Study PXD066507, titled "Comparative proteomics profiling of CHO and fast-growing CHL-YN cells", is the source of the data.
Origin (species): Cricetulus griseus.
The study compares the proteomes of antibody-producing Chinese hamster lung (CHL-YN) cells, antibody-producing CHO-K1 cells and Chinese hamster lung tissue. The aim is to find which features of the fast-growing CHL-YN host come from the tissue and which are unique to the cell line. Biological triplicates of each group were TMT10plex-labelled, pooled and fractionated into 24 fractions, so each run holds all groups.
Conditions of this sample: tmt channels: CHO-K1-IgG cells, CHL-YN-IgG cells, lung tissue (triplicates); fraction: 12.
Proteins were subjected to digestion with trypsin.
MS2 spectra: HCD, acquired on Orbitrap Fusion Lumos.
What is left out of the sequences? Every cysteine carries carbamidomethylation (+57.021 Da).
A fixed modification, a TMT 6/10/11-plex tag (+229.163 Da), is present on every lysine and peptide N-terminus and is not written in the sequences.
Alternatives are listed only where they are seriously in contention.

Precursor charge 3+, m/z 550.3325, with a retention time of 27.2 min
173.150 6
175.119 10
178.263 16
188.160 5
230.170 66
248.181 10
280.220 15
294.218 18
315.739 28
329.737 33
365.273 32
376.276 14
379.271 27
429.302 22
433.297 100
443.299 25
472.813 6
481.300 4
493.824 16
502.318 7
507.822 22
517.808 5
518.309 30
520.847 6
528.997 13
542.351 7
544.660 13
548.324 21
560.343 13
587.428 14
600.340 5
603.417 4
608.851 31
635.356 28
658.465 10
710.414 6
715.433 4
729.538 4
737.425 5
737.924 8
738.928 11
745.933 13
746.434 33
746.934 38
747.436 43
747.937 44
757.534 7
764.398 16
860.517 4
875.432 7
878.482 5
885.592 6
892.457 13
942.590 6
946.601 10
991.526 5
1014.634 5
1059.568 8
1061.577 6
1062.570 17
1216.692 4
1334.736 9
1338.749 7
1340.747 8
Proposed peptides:
#1 KAVQESN[+0.9840]GK 0.99
Modifications: deamidation on N7 | Mass error: -0.5 ppm | Explained intensity: 50% | Observed mass: 1647.976 Da | Residues the ladder does not order: none
Peak assignments: cleaved tag = 230.170; b1^2 = 294.218; b2^2 = 329.737; y1 = 376.276; b3^2 = 379.271; y2 = 433.297; b4^2 = 443.299; b5^2 = 507.822; precursor-NH3^3 = 544.660; y3 = 548.324; b1 = 587.428; b7-NH3^2 = 600.340; b7^2 = 608.851; y4 = 635.356; b2 = 658.465; a3 = 729.538; b3 = 757.534; y5 = 764.398; y6-NH3 = 875.432; b4 = 885.592; y6 = 892.457; y7 = 991.526; b5 = 1014.634; y8 = 1062.570; b7 = 1216.692